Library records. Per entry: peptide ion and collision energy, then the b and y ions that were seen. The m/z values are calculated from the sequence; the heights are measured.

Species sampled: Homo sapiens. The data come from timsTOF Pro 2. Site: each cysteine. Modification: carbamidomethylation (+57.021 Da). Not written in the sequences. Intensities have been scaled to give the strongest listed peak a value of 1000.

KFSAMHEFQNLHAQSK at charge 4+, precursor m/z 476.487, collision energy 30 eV
    mass=433.241 int=1000 ion=y4
    mass=434.240 int=549 ion=b4
    mass=489.729 int=420 ion=b8++
    mass=536.780 int=883 ion=y9++
    mass=565.280 int=68 ion=b5
    mass=570.299 int=506 ion=y5
    mass=683.383 int=481 ion=y6
    mass=797.426 int=56 ion=y7
    mass=1106.509 int=235 ion=b9

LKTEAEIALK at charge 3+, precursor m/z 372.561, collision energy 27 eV
    mass=242.186 int=475 ion=b2
    mass=260.197 int=324 ion=y2
    mass=331.234 int=1000 ion=y3
    mass=343.234 int=232 ion=b3
    mass=387.224 int=271 ion=y7++
    mass=444.318 int=605 ion=y4
    mass=472.277 int=292 ion=b4
    mass=501.795 int=391 ion=y9++
    mass=543.314 int=183 ion=b5
    mass=573.361 int=620 ion=y5
    mass=644.398 int=299 ion=y6
    mass=672.356 int=401 ion=b6
    mass=856.477 int=253 ion=b8
    mass=874.488 int=299 ion=y8

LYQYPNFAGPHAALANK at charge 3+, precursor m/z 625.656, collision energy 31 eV
    mass=261.156 int=172 ion=y2
    mass=277.155 int=348 ion=b2
    mass=294.179 int=79 ion=y6++
    mass=332.193 int=172 ion=y3
    mass=405.213 int=135 ion=b3
    mass=411.235 int=157 ion=y8++
    mass=439.746 int=176 ion=y9++
    mass=445.277 int=123 ion=y4
    mass=475.264 int=176 ion=y10++
    mass=516.314 int=122 ion=y5
    mass=548.799 int=103 ion=y11++
    mass=568.277 int=110 ion=b4
    mass=587.351 int=95 ion=y6
    mass=605.820 int=299 ion=y12++
    mass=654.346 int=1000 ion=y13++
    mass=665.329 int=103 ion=b5
    mass=724.410 int=142 ion=y7
    mass=735.878 int=610 ion=y14++
    mass=772.388 int=166 ion=b14++
    mass=779.372 int=17 ion=b6
    mass=799.907 int=404 ion=y15++
    mass=807.907 int=196 ion=b15++
    mass=821.463 int=177 ion=y8
    mass=864.928 int=110 ion=b16++
    mass=878.484 int=206 ion=y9
    mass=881.439 int=311 ion=y16++
    mass=926.441 int=83 ion=b7
    mass=949.521 int=133 ion=y10
    mass=1054.499 int=98 ion=b9
    mass=1096.590 int=188 ion=y11
    mass=1210.633 int=269 ion=y12
    mass=1307.686 int=56 ion=y13